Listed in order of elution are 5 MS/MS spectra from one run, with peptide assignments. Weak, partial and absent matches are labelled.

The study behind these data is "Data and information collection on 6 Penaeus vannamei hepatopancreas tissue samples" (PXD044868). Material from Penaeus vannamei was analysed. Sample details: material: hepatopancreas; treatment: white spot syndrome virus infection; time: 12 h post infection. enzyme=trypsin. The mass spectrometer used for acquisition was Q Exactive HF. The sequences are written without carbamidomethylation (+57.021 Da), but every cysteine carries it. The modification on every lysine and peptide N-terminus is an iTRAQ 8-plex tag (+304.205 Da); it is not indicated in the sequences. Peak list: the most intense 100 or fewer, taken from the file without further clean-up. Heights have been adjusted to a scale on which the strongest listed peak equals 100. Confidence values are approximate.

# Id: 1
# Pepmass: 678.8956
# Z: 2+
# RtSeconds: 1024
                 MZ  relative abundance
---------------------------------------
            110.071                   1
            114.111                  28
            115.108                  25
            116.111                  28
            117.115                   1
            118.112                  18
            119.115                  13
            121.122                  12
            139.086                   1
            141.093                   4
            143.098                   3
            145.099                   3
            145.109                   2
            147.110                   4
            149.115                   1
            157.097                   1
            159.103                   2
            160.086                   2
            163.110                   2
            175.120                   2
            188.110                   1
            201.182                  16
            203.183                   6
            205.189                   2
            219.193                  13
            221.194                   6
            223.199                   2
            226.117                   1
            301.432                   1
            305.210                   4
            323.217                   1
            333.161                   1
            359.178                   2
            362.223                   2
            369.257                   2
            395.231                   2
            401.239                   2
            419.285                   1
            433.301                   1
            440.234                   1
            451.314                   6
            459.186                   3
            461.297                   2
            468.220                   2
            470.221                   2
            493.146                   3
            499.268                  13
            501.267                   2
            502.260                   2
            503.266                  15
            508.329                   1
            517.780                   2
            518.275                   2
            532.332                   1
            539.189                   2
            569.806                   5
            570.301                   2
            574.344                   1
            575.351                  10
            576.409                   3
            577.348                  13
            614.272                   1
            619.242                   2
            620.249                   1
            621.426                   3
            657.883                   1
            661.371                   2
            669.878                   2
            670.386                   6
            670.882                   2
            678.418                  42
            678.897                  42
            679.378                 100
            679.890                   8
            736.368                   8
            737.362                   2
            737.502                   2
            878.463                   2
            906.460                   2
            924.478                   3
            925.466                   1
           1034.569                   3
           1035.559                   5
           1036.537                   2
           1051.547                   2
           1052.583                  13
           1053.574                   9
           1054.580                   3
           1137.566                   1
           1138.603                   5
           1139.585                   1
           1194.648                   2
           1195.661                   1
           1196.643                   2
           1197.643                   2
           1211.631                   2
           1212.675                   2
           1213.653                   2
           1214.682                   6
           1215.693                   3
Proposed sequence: unidentified

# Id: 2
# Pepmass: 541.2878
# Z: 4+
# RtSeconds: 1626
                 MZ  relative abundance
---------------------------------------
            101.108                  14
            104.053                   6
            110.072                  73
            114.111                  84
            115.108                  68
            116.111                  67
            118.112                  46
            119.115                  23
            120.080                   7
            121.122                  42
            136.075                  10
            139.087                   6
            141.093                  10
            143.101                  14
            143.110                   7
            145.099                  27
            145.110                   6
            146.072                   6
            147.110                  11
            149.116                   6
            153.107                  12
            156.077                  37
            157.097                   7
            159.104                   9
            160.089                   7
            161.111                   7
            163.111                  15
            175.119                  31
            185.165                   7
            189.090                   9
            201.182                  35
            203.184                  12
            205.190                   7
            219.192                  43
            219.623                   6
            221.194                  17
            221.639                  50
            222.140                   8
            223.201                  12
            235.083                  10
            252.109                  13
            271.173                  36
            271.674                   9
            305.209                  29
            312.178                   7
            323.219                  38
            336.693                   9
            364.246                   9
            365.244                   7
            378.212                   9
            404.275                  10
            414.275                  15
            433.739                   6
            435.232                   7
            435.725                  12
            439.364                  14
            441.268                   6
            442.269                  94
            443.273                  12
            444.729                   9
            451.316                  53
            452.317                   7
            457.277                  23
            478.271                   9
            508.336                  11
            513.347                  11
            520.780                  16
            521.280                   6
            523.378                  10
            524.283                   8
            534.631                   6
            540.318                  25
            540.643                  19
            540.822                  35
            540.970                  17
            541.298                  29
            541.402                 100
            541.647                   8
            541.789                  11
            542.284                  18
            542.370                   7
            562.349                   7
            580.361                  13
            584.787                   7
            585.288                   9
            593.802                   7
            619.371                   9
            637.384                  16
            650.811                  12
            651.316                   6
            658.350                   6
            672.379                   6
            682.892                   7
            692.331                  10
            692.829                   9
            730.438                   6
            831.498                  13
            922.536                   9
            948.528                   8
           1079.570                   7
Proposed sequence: unidentified

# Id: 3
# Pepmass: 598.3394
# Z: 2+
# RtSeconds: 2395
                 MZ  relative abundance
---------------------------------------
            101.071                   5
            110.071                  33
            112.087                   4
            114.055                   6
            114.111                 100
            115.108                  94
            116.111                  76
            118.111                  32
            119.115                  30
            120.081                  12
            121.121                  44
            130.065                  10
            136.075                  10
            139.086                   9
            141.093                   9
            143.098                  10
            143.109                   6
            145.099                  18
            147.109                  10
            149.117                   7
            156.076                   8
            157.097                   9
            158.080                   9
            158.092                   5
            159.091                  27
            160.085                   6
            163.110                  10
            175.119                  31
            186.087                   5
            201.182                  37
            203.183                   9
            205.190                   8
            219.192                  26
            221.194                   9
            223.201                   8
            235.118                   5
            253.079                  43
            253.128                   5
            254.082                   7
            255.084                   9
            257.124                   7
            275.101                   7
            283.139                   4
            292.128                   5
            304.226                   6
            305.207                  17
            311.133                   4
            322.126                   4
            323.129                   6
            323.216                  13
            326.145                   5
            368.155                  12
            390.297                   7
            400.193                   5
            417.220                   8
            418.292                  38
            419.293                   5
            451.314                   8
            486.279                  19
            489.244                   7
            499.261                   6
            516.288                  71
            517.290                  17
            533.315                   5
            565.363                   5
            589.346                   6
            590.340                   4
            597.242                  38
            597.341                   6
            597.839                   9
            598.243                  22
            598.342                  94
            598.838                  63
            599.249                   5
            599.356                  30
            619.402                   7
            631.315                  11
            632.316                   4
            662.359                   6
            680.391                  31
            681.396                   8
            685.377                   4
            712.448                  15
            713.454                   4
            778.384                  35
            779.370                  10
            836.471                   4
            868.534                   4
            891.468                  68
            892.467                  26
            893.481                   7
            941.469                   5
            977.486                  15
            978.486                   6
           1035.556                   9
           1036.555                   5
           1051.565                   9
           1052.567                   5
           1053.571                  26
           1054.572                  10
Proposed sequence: LFDVGGQR (strong)
Ions assigned: 101.07 is imm Q, 112.09 is imm R-NH3, 114.11 is tag reporter, 115.11 is tag reporter, 116.11 is tag reporter, 118.11 is tag reporter, 119.12 is tag reporter, 121.12 is tag reporter, 158.09 is y1-NH3, 175.12 is y1, 390.30 is a1, 400.19 is y4-NH3, 417.22 is y4, 418.29 is b1, 419.29 is b1 13C, 499.26 is y5-NH3, 516.29 is y5, 517.29 is y5 13C, 565.36 is b2, 598.34 is prec^2, 598.84 is prec^2 13C, 631.32 is y6, 632.32 is y6 13C, 680.39 is b3, 681.40 is b3 13C, 778.38 is y7

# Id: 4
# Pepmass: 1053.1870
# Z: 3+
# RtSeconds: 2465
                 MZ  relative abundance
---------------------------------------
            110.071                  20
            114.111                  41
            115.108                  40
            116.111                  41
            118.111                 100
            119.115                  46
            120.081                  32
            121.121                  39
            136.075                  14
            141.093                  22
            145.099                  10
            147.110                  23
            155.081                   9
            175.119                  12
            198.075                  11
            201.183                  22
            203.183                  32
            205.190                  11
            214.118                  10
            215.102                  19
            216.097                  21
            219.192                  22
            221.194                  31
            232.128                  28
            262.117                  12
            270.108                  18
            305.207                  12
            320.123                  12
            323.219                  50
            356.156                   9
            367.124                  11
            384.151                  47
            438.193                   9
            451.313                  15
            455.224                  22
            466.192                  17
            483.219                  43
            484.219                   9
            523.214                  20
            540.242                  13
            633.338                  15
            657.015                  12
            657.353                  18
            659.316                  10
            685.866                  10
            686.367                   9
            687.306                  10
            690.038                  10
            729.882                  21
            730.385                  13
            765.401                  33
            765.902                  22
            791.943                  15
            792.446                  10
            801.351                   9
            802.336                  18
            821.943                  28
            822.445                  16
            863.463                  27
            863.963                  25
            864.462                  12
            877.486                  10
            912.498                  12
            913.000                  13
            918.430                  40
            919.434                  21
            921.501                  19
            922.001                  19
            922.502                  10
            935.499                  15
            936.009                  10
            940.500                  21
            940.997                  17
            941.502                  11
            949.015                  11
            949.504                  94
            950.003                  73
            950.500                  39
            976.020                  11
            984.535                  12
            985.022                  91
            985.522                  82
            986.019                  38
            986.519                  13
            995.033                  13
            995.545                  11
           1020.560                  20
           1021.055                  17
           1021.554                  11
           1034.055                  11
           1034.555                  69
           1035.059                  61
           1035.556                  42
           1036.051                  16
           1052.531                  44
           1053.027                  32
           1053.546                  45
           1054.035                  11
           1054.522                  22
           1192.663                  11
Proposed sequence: unidentified

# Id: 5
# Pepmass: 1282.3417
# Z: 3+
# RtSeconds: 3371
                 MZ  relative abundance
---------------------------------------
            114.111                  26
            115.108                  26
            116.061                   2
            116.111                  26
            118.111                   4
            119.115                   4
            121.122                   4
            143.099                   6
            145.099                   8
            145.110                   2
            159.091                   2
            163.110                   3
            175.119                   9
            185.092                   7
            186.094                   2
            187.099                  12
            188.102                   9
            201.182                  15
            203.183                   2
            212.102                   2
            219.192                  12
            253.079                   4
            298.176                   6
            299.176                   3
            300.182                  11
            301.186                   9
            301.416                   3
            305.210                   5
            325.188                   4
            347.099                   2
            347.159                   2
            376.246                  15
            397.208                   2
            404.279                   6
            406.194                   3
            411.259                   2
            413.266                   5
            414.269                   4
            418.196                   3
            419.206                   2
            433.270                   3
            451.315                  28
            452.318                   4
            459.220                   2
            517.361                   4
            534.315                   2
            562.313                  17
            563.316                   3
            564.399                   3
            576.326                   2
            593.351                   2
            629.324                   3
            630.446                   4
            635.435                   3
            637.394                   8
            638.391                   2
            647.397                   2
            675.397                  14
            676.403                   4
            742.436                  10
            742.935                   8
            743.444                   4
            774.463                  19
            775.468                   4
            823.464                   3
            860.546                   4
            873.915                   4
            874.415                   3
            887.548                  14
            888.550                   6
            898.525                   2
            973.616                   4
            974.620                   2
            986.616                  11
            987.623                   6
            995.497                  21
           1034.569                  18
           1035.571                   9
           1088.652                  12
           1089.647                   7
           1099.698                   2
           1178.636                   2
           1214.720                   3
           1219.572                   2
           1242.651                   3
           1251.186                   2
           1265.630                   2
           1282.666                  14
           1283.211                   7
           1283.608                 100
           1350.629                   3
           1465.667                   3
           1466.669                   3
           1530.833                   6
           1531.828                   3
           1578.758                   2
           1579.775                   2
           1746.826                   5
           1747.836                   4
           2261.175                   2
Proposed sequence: VIITEIDPINALQAACEGYQVTTM[Oxidation]EEAIK (strong)
Ions assigned: 114.11 is tag reporter, 115.11 is tag reporter, 116.11 is tag reporter, 118.11 is tag reporter, 119.12 is tag reporter, 121.12 is tag reporter, 305.21 is intact tag, 325.19 is internal-PIN, 347.10 is internal-CEG, 404.28 is b1, 451.32 is y1, 452.32 is y1 13C, 517.36 is b2, 564.40 is y2, 630.45 is b3, 635.44 is y3, 860.55 is b5, 973.62 is b6, 974.62 is b6 13C, 1088.65 is b7, 1089.65 is b7 13C, 1242.65 is y8